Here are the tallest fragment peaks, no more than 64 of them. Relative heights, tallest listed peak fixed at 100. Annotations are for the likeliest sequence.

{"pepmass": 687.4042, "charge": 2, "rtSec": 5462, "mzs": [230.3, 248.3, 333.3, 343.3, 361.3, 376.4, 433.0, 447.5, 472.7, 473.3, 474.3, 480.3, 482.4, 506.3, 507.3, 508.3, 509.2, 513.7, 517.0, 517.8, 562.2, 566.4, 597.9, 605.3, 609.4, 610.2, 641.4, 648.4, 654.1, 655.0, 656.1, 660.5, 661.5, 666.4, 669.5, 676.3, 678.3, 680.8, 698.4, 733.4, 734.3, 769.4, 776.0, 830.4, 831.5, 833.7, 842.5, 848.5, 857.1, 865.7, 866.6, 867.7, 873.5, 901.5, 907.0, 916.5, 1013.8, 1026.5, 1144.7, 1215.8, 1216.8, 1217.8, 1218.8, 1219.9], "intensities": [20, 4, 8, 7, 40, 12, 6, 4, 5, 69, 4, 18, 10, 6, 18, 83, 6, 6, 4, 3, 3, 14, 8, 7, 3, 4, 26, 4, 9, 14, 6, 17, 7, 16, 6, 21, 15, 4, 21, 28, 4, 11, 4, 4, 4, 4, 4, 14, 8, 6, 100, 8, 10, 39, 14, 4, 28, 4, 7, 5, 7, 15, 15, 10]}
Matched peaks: {"333.3": "a1", "361.3": "b1", "376.4": "y1", "473.3": "y2", "474.3": "y2 iso1", "480.3": "a2", "507.3": "y8^2", "508.3": "b2", "509.2": "b2 iso1", "605.3": "b3", "641.4": "y4", "648.4": "a4", "676.3": "b4", "678.3": "parent-H2O^2", "698.4": "y5", "733.4": "b5", "734.3": "b5 iso1", "769.4": "y6", "830.4": "b6", "866.6": "y7", "867.7": "y7 iso1", "873.5": "a7", "901.5": "b7", "1013.8": "y8"}
Top candidate: (tmt)-MFPAGPAPK(tmt)
Posterior probability: 99%
Mods: a TMT 6/10/11-plex tag on the N-terminus and a TMT 6/10/11-plex tag on K9
Precursor mass error: -0.3 ppm
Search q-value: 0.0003
From protein: Thioredoxin domain-containing protein (PAPYR_6332, A0ABQ8UH04)
Location: 498-506
Species: Paratrimastix pyriformis
Precursor neutral mass: 1372.794 Da
Order not fixed by the main ion series: none

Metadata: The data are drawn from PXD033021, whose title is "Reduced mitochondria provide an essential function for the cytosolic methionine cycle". The analysed material came from Paratrimastix pyriformis. Proteins were cut into peptides with trypsin. The instrument was Orbitrap Fusion, and the fragmentation method was CID. Expect fragment mass errors of up to 0.5 m/z.